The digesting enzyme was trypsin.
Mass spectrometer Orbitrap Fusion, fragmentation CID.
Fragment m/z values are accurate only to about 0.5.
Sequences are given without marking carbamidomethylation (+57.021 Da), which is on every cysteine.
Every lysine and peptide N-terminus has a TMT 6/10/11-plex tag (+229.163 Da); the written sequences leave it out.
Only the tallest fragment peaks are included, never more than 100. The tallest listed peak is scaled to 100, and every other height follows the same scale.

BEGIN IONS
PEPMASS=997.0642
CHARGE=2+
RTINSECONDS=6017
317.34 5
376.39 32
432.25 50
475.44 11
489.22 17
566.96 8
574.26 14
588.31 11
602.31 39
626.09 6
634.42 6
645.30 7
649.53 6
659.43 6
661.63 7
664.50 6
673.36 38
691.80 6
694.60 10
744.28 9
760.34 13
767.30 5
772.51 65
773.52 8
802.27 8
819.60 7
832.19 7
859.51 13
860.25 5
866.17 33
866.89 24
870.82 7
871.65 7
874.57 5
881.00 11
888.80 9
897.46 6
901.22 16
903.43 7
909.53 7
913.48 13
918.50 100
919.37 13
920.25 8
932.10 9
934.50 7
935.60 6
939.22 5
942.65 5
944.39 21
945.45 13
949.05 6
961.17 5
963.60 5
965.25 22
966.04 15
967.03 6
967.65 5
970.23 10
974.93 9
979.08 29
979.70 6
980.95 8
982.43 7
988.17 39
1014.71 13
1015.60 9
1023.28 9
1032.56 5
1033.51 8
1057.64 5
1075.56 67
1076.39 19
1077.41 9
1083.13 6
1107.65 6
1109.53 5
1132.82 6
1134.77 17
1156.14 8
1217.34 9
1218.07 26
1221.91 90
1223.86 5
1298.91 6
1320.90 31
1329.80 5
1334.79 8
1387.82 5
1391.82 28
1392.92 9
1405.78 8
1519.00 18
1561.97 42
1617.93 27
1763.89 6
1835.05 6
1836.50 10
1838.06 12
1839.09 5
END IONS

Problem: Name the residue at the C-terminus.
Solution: Lysine, K.

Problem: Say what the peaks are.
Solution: 918.50 y7, 1221.91 y10, 1075.56 b9, 772.51 b6, 432.25 b2, 1561.97 y14, 602.31 b4, 988.17 precursor-H2O²⁺, 673.36 b5, 376.39 y1, 1320.90 y11, 1391.82 y12, 1617.93 b15, 1076.39 b9 M+1, 1519.00 b14, 489.22 b3, 1134.77 y9, 574.26 a4, 760.34 y5, 919.37 y7 M+1, 859.51 b7, 475.44 y2, 588.31 y3, 1392.92 y12 M+1, 1033.51 y8, 1334.79 b12, 1405.78 b13, 773.52 b6 M+1, 645.30 a5, 659.43 y4, 1132.82 b10, 942.65 b8-H2O, 1057.64 b9-H2O, 1387.82 b13-H2O, 317.34 b1

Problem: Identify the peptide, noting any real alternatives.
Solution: SDGIAVSTDGTTAIVK (0.99)

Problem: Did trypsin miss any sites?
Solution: Count: 0.

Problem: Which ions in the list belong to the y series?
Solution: y1, y2, y3, y4, y5, y7, y8, y9, y10, y11, y12 and y14.

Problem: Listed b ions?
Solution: b1, b2, b3, b4, b5, b6, b7, b9, b10, b12, b13, b14 and b15.

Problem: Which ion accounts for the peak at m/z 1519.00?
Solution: The signal at m/z 1519.00 is annotated b14: the first 14 residues (SDGIAVSTDGTTAI), charge 1+.